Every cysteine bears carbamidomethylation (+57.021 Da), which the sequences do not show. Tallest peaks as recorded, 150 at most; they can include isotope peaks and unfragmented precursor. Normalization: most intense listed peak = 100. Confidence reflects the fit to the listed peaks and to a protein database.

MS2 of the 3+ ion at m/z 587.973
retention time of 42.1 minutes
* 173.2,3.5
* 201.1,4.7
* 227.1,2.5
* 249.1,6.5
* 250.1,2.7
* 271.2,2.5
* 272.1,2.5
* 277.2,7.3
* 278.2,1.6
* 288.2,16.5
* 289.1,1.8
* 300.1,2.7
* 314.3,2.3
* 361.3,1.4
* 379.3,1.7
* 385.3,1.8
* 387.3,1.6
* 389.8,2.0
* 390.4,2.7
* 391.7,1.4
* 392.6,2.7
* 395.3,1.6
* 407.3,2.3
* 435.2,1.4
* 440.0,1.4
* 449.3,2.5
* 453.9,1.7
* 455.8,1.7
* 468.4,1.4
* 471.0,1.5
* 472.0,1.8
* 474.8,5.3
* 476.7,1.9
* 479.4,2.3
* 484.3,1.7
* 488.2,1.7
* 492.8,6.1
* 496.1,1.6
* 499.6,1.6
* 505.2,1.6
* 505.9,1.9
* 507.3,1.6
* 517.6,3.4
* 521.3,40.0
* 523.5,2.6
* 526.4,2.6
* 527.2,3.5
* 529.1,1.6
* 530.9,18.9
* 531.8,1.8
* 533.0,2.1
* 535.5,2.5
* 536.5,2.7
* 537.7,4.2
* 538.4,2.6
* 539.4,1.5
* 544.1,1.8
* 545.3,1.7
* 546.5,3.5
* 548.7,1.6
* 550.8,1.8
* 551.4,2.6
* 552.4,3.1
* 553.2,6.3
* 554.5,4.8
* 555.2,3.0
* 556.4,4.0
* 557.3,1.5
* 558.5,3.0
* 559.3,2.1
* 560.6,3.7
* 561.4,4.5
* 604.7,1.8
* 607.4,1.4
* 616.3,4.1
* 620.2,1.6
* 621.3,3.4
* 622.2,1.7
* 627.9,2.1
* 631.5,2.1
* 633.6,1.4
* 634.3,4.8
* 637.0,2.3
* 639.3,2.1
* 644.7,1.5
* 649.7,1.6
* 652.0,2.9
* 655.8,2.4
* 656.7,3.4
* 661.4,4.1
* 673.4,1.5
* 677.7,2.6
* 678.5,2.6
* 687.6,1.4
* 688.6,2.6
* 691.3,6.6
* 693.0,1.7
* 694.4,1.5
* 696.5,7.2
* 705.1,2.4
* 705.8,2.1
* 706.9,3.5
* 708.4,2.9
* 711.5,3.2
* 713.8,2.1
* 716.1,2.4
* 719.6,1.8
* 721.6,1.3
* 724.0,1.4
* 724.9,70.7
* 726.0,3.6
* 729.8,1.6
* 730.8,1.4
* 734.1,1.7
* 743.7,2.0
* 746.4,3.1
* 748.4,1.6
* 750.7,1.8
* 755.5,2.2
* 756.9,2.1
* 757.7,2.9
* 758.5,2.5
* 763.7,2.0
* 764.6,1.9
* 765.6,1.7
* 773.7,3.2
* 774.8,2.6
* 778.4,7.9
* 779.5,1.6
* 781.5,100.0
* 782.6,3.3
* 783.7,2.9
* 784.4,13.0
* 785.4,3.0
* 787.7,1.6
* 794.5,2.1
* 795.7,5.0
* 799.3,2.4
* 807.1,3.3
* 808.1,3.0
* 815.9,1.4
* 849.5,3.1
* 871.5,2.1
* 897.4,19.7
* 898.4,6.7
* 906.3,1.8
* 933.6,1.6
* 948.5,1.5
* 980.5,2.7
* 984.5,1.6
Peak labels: {"634.3": "y6", "691.3": "y7", "778.4": "y8", "724.9": "y14++", "781.5": "y15++", "521.3": "y15+++", "201.1": "b2", "784.4": "b7", "871.5": "b8", "173.2": "a2", "779.5": "y8 iso1", "785.4": "b7 iso1"}
Best match: SLLGCRPSISGGAEMVK, firm
Modified residues: only the fixed ones
Calculated mass: 1760.8913 Da
Cleavages seen: 7 of 16
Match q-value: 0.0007
Protein: malate synthase (MS-ICL, Q8LPA6)
Residues: 596-612
Precursor neutral mass: 1760.897 Da
Residues the ladder does not order: S1-L2, G4-P7, G12-K17

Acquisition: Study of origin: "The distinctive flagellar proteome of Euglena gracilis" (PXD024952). Origin (species): Euglena gracilis. Recorded for this sample: strain: Z1; medium: Hutner's medium; material: flagellar fraction. Protease for the digest: trypsin. Fragment spectra were generated by CID and measured on LTQ Orbitrap Velos. Low-resolution MS/MS; allow 0.5 m/z on fragment masses.